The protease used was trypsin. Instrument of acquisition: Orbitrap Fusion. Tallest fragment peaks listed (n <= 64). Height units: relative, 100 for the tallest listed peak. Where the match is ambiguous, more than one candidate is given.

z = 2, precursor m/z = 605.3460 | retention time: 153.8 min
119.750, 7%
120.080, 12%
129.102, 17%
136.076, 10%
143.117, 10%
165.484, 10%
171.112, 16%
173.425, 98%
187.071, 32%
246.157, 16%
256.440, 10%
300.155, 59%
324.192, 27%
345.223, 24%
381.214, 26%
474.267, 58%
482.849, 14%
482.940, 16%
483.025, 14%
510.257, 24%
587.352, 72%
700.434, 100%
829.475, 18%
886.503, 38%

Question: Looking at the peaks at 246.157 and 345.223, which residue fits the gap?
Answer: gap=99.066; residue=valine (V); residue mass=99.068

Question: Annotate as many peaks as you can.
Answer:
mz,ion
246.16,y2
345.22,y3
474.27,y4
587.35,y5
700.43,y6
829.48,y7
886.50,y8
324.19,b3
381.21,b4
510.26,b5
143.12,int LG-CO
171.11,int LG
187.07,int GE
300.16,int LGE

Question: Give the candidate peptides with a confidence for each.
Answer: {"(pyro)-QVLGELLEVAR": "confident"}

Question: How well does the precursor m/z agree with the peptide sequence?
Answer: That is an error of +0.8 ppm, since the calculated m/z is 605.3455.